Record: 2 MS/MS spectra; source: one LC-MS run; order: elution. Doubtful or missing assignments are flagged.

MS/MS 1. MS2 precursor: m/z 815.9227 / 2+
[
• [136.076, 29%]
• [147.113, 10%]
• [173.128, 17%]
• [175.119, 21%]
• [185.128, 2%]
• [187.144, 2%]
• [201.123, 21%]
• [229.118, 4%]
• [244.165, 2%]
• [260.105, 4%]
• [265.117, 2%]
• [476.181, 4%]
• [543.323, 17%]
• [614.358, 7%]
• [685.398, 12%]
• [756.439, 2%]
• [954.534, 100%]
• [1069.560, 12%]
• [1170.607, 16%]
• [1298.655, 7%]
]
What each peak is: 175.119 y1 | 543.323 y5 | 614.358 y6 | 685.398 y7 | 756.439 y8 | 954.534 y10 | 1069.560 y11 | 1170.607 y12 | 1298.655 y14 | 201.123 b2 | 173.128 a2 | 260.105 internal MGA
Likeliest peptide: SLMGATDPTAAAPGTIR at M+1, secure, 99%
Intensity explained: 81%
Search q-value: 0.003

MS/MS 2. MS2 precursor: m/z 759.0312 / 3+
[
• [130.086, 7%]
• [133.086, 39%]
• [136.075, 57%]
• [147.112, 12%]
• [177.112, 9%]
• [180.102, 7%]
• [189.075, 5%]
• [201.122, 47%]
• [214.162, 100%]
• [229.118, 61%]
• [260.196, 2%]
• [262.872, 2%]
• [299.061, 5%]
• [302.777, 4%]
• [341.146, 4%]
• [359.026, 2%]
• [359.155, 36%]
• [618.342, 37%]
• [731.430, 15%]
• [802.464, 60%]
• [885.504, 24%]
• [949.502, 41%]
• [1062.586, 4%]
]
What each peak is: 147.112 y1 | 260.196 y2 | 618.342 y5 | 731.430 y6 | 802.464 y7 | 949.502 y8 | 1062.586 y9 | 229.118 b2 | 130.086 y1-NH3 | 885.504 y8-CH4SO | 201.122 a2 | 341.146 internal EQT-H2O | 359.155 internal EQT | 136.075 imm Y
Likeliest peptide: VQ(+0.98)LSN(+0.98)DFDEYIM(+15.99)AIEQTIK, uncertain, 50%; else VQ(+0.98)LSNDFDEYIM(+15.99)AIEQTIK at M+1, outside chance, 35%
Deamidation and a 13C precursor both add about 1 Da.

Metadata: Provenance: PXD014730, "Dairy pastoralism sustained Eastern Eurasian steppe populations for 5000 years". Recorded for this sample: organism: Homo sapiens (ancient); material: dental calculus; extract: demineralized, SP3 protein extraction. The proteins were cleaved with trypsin. MS/MS acquired on Q Exactive.